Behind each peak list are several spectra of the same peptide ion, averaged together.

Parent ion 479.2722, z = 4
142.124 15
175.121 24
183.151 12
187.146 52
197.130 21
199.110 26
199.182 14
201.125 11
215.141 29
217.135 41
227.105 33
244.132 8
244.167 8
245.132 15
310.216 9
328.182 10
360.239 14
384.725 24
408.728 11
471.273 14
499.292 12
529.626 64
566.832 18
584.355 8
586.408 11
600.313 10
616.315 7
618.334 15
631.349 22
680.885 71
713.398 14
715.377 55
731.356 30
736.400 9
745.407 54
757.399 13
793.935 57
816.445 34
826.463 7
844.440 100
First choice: LTIPEVELPNAELLGKR and a sodium ion in place of a proton (+21.982 Da), position not fixed by the fragments (99%)
Taxon: Escherichia coli
Assignments: 175.121 y1, 187.146 a2, 197.130 b2-H2O, 199.110 int. PE-CO, 215.141 b2, 227.105 int. PE, 310.216 b3-H2O, 360.239 y3, 499.292 y9^2+, 529.626 y14^3+, 586.408 y5, 631.349 y11^2+, 680.885 y12^2+, 736.400 y13-H2O^2+, 745.407 y13^2+, 793.935 y14^2+

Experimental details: Organism: Escherichia coli. Fragmentation technique: HCD.